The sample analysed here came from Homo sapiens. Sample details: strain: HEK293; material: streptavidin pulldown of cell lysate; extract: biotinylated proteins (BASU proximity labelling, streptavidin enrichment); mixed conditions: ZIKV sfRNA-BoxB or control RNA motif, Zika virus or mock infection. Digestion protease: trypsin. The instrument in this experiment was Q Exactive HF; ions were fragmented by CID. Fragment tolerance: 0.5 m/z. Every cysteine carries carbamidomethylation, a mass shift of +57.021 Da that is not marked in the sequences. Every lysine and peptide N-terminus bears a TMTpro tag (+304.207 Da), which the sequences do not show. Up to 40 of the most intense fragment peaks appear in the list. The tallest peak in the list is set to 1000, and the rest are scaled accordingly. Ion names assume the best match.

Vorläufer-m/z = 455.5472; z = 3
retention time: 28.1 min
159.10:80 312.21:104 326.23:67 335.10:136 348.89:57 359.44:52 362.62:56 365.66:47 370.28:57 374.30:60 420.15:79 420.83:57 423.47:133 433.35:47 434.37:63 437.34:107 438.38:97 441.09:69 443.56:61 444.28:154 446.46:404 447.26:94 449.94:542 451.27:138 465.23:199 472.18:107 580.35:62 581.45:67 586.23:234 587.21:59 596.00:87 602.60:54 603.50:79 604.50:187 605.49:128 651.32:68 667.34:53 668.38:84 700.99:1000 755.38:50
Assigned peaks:
* 335.10 = y2 +CR
* 472.18 = y3 +H
* 586.23 = y4 +N
* 465.23 = b1 +C
* 651.32 = b2 +W
* 596.00 = b6^2
* 159.10 = W immonium
* 587.21 = y4 M+1
Match: CWQNHCR - confident, 99%
PTMs: only the fixed ones; Mass error: -0.1 ppm; Explained intensity: 18%; Bond coverage: 6 of 6; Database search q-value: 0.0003; Protein's organism: Homo sapiens